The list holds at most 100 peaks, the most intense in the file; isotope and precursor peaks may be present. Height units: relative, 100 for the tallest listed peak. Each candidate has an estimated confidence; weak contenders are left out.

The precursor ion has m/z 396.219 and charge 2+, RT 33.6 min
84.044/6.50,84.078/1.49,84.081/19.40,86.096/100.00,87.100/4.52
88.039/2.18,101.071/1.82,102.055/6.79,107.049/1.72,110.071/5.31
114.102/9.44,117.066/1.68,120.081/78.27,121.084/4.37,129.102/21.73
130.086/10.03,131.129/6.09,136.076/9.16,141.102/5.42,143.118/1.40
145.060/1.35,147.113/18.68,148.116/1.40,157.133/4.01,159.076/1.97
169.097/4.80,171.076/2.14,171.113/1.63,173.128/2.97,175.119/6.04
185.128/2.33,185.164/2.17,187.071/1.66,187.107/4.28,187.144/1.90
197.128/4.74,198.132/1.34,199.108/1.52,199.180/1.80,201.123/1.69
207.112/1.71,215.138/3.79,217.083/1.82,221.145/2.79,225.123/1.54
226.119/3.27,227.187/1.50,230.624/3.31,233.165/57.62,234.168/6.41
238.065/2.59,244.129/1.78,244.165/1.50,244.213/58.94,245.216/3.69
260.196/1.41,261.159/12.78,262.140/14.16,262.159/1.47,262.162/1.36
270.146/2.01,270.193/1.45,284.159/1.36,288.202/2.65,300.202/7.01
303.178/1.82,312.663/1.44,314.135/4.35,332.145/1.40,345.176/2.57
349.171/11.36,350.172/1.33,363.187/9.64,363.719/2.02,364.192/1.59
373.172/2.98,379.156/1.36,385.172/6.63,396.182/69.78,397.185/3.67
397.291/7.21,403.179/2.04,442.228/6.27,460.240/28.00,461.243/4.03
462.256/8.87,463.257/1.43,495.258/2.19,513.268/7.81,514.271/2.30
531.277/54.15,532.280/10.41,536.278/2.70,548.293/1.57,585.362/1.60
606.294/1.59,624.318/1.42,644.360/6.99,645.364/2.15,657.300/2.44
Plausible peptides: {"FIAPTDK": "high, 99%"}
Mods: none
Calculated mass: 790.4225 Da
Share of listed intensity explained: 63%
Backbone bonds with an ion: 6 of 6
Taxon: Entamoeba histolytica
Order not shown by the fragments: none
Fragment annotation:
- 86.096: imm(L/I)
- 120.081: imm(F)
- 233.165: a2+
- 531.277: y5+
- 460.240: y4+
- 129.102: y1-H2O+
- 84.081: imm(K-NH3)
- 147.113: y1+
- 262.140: y2+
- 261.159: b2+
- 532.280: y5+ 13C
- 130.086: y1-NH3+
- 363.187: y3+
- 513.268: y5-H2O+
- 644.360: y6+
- 385.172: internal APTD
- 234.168: a2+ 13C
- 442.228: y4-H2O+
- 141.102: internal AP-CO
- 169.097: internal AP
- 87.100: imm(L/I) 13C
- 121.084: imm(F) 13C
- 314.135: internal PTD
- 461.243: y4+ 13C
- 157.133: internal IA-CO
- 230.624: y4++
- 345.176: y3-H2O+
- 185.128: internal IA
- 514.271: y5-H2O+ 13C
- 88.039: imm(D)
- 645.364: y6+ 13C
- 270.146: internal APT
- 217.083: internal TD
- 244.129: y2-H2O+
- 171.113: internal PT-CO
- 364.192: y3+ 13C
- 199.108: internal PT
- 148.116: y1+ 13C
- 262.162: b2+ 13C

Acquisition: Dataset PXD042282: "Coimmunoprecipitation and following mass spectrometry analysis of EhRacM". organism=Entamoeba histolytica HM-1:IMSS. Sample conditions: strain: HM-1:IMSS; material: trophozoites; genotype: HA-EhRacM overexpression; treatment: DSP crosslinking; medium: BIS medium; extract: anti-HA co-immunoprecipitation eluate. Digestion of the proteins employed trypsin. The instrument in this experiment was Orbitrap Fusion Lumos.